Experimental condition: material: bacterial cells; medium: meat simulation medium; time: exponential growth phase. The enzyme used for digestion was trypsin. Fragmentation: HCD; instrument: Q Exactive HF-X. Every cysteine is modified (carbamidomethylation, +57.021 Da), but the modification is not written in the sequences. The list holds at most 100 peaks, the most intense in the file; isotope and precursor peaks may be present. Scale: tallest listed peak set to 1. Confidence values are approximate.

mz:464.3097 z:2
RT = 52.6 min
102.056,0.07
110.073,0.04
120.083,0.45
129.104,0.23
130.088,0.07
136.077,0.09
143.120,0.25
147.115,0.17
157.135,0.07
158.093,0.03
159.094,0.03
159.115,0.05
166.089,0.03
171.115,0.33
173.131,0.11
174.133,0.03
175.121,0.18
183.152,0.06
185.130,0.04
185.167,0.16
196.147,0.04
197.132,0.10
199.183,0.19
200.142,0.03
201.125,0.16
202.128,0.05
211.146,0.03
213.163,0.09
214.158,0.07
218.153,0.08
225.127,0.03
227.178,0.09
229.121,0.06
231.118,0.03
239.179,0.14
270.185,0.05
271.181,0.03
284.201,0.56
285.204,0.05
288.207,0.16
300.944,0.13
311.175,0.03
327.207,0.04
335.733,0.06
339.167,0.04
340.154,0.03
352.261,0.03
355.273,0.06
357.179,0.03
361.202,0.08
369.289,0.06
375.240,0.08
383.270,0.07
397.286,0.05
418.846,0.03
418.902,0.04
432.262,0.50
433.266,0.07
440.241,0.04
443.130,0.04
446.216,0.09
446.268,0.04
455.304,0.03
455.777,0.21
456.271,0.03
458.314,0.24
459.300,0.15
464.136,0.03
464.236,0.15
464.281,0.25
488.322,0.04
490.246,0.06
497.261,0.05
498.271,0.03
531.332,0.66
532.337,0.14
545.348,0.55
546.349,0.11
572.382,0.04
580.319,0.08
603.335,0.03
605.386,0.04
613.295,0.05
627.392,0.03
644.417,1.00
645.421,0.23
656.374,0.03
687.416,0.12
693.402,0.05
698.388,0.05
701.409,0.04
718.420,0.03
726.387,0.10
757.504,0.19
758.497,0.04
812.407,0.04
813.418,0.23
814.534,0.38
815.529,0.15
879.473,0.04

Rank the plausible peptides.
IGILVGSLR
Reliability: 0.99

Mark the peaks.
| m/z | ion |
|---|---|
| 143.120 | a2 |
| 158.093 | y1-NH3 |
| 171.115 | b2 |
| 175.121 | y1 |
| 270.185 | int(LVG) |
| 271.181 | y2-NH3 |
| 284.201 | b3 |
| 285.204 | b3 iso1 |
| 288.207 | y2 |
| 369.289 | a4 |
| 375.240 | y3 |
| 383.270 | int(GILV) |
| 397.286 | b4 |
| 432.262 | y4 |
| 433.266 | y4 iso1 |
| 455.304 | precursor-H2O++ |
| 531.332 | y5 |
| 532.337 | y5 iso1 |
| 627.392 | y6-NH3 |
| 644.417 | y6 |
| 645.421 | y6 iso1 |
| 757.504 | y7 |

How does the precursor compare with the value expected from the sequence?
Theoretical m/z = 464.3029, thus error = +14.6 ppm.

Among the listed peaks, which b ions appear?
b2, b3 and b4.

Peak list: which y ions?
y1, y2, y3, y4, y5, y6 and y7.